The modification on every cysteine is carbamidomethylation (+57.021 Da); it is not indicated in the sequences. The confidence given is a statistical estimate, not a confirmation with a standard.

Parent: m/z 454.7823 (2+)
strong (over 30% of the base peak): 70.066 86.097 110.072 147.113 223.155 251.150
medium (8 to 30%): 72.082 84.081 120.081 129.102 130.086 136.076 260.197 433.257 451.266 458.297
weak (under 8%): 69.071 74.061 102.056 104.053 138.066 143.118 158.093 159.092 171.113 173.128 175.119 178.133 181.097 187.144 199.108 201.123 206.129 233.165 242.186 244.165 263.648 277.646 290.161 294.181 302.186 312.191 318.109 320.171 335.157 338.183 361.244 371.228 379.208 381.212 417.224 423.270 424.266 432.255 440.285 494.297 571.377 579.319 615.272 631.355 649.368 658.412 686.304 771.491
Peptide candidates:
  HLSLPTIK (high)
Theoretical neutral mass: 907.5491 Da; Stretches of unproven order: none
Fragment assignments: 70.066 is imm. P | 74.061 is imm. T | 84.081 is imm. K-NH3 | 86.097 is imm. L/I | 110.072 is imm. H | 129.102 is y1-H2O | 130.086 is y1-NH3 | 147.113 is y1 | 171.113 is internal PT-CO | 173.128 is internal LS-CO | 181.097 is internal PT-H2O | 199.108 is internal PT | 201.123 is internal LS | 223.155 is a2 | 242.186 is y2-H2O | 251.150 is b2 | 260.197 is y2 | 294.181 is internal LPT-H2O | 312.191 is internal LPT | 320.171 is b3-H2O | 338.183 is b3 | 361.244 is y3 | 423.270 is a4 | 433.257 is b4-H2O | 440.285 is y4-H2O | 451.266 is b4 | 458.297 is y4 | 571.377 is y5 | 631.355 is b6-H2O | 649.368 is b6 | 658.412 is y6 | 771.491 is y7

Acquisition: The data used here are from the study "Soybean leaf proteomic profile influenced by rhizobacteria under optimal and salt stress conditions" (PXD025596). Species sampled: Glycine max. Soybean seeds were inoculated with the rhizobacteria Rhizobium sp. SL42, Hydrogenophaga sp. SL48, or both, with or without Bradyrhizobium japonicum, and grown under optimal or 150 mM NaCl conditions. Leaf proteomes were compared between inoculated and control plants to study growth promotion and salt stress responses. Conditions of this sample: material: leaf; setting: growth chamber, vermiculite; time: 28 days after planting. Peptides were generated by digestion with trypsin. The data come from Q Exactive HF.